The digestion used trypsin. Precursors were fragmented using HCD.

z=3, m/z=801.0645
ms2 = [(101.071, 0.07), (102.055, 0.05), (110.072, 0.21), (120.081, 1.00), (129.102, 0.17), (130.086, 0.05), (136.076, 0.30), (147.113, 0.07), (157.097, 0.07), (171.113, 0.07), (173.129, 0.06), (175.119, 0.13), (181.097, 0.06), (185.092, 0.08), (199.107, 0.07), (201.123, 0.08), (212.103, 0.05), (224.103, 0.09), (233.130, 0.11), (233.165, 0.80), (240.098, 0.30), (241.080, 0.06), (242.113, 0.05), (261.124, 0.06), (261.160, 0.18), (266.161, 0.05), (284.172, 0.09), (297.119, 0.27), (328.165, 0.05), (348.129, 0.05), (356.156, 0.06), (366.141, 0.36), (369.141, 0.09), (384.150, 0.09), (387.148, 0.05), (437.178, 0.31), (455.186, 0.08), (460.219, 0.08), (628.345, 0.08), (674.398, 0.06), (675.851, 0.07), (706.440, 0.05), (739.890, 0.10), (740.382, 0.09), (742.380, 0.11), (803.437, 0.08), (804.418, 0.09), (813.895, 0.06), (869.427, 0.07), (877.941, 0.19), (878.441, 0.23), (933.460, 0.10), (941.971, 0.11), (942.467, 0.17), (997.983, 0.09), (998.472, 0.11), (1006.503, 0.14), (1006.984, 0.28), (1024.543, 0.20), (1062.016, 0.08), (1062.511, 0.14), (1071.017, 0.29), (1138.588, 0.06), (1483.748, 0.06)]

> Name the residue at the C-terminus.
Lysine, symbol K.

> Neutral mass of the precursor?
It comes to 2400.172 Da, via (m/z − 1.00728) × 3.

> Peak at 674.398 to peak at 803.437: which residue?
Difference 129.039, in line with glutamate (E) (residue mass 129.043).

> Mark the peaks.
101.071 is imm. Q; 102.055 is imm. E; 120.081 is imm. F; 129.102 is y1-H2O; 130.086 is y1-NH3; 136.076 is imm. Y; 147.113 is y1; 171.113 is internal GL; 233.165 is a2; 261.160 is b2; 674.398 is y6; 675.851 is y11²⁺; 739.890 is y12²⁺; 803.437 is y7; 804.418 is y13²⁺; 869.427 is y14-NH3²⁺; 877.941 is y14²⁺; 878.441 is y14²⁺ 13C; 933.460 is y15-NH3²⁺; 941.971 is y15²⁺; 942.467 is y15²⁺ 13C; 997.983 is y16-NH3²⁺; 1006.503 is y16²⁺; 1062.016 is y17-H2O²⁺; 1062.511 is y17-NH3²⁺; 1071.017 is y17²⁺; 1483.748 is b11

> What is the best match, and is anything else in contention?
FIEEQFEQYLRDESGLNRK, 99%

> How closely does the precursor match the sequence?
m/z (calc) = 801.0643; error = +0.3 ppm.

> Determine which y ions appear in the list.
y1, y6, y7, y11, y12, y13, y14, y15, y16 and y17.